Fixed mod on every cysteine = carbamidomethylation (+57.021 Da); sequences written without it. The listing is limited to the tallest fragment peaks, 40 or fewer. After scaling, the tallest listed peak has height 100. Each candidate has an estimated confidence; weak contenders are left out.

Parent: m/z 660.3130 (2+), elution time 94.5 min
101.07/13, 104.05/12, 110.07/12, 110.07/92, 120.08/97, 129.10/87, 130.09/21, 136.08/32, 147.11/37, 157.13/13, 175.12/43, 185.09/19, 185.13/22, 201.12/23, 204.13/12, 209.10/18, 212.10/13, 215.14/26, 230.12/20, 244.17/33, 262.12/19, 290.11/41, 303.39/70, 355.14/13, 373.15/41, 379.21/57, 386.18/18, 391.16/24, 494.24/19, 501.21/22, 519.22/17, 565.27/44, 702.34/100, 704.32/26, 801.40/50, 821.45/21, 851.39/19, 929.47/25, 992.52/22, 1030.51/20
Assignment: [+27.9949]-NFTQVHADFGR 90%
Modifications: formylation on the N-terminus
Calculated mass: 1318.6054 Da
Precursor mass error: +4.5 ppm
Explained intensity: 59%
Backbone bonds with an ion: 8 of 10
From protein: Catalase (Cat, P17336)
Measured neutral mass: 1318.611 Da
Order not fixed by the main ion series: N1-F2, F9-G10
Fragment matches:
ion	m/z
y6	702.34
immonium F	120.08
immonium H	110.07
y3	379.21
y7	801.40
y5	565.27
y1	175.12
b2	290.11
b3-H2O	373.15
y8	929.47
b3	391.16
b4-H2O	501.21
y9	1030.51
internal-TQ	230.12
y4	494.24
a2	262.12
internal-HA	209.10
b4	519.22
internal-TQ-H2O	212.10
immonium Q	101.07

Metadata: Origin (species): Drosophila melanogaster. Protease used: trypsin. Frag. method: HCD.